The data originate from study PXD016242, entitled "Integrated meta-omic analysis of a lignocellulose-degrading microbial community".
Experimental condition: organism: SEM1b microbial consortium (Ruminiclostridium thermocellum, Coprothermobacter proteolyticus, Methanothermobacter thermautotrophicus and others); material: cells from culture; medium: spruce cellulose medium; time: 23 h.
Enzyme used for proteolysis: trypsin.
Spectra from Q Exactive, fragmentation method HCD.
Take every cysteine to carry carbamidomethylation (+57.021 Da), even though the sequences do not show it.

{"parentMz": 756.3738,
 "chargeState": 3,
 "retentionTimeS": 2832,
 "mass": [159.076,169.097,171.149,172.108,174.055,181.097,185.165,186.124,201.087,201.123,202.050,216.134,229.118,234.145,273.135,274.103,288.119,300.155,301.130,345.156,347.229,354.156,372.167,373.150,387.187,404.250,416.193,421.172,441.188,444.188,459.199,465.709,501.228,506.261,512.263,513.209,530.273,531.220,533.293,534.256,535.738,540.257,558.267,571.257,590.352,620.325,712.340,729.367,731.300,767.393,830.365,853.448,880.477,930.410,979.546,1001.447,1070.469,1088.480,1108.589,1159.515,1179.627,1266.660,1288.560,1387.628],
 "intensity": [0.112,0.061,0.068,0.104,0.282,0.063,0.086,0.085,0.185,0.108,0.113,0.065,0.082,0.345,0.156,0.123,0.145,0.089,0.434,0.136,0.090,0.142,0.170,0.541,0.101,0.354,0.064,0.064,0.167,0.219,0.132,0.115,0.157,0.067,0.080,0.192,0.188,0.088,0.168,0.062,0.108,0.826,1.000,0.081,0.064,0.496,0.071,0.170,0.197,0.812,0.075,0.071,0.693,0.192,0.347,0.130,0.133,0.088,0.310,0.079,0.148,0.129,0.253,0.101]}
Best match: HYASVPGW[Dioxidation]ASAEVIFSEGLSK (fairly confident)
Calculated monoisotopic mass: 2266.0906 Da; Intensity explained: 84%; Organism: Acetivibrio thermocellus; Precursor neutral mass: 2266.100 Da; Stretches of unproven order: H1-Y2, P6-G7, S20-K21
Fragment annotation: b5 (558.267) | b5-H2O (540.257) | y7 (767.393) | y8 (880.477) | int PGW[Dioxidation] (373.150) | y6 (620.325) | b2 (301.130) | y4 (404.250) | y9 (979.546) | y2 (234.145) | y10 (1108.589) | b12 (1288.560) | int PGW[Dioxidation]A (444.188) | b8 (930.410) | a5 (530.273) | int AE (201.087) | b3 (372.167) | y5 (533.293) | b4-H2O (441.188) | b9++ (501.228) | a2 (273.135) | y11 (1179.627) | int SAE (288.119) | b3-H2O (354.156) | b10-H2O (1070.469) | b4 (459.199) | b9 (1001.447) | y12 (1266.660) | int SEG (274.103) | b8++ (465.709) | int AS (159.076) | b10-H2O++ (535.738) | int LS (201.123) | b13 (1387.628) | int SAEV (387.187) | y3 (347.229) | int AEV (300.155) | int PGW[Dioxidation]AS (531.220) | b10 (1088.480) | int EV (229.118) | b11-H2O++ (571.257) | b11 (1159.515) | b7 (712.340) | y2-H2O (216.134) | int FSEG (421.172)